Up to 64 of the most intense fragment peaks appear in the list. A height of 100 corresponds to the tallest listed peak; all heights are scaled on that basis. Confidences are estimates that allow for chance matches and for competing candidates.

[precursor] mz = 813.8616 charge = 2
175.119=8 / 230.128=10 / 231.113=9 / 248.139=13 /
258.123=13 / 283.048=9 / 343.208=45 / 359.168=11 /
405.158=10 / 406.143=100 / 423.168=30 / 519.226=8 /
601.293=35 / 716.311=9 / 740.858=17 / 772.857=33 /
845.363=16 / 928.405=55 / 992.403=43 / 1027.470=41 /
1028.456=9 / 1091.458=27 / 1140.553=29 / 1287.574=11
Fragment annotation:
175.119: y1
343.208: y3
601.293: y5
845.363: y7
992.403: y8
1091.458: y9
423.168: b3
928.405: y8-CH4SO
1027.470: y9-CH4SO
1140.553: y10-CH4SO
258.123: b2-H2O
359.168: b3-CH4SO
405.158: b3-H2O
406.143: b3-NH3
519.226: b4-NH3
248.139: a2
Sequences that fit: {"QFM(ox)IVM(ox)EDEEPAR": "very high, 99%"}
Calculated monoisotopic mass: 1625.7065 Da; Explained intensity: 82%; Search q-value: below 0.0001; Protein: Flagellar associated protein (CHLRE_16g668150v5, A0A2K3CUF3); Residues whose order the peaks leave open: Q1-M3, E7-D8, P11-A12

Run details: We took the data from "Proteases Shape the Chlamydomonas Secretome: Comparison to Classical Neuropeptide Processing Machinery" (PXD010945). Sample origin: Chlamydomonas reinhardtii. Protease used: trypsin. Mass spectrometer: Orbitrap Fusion.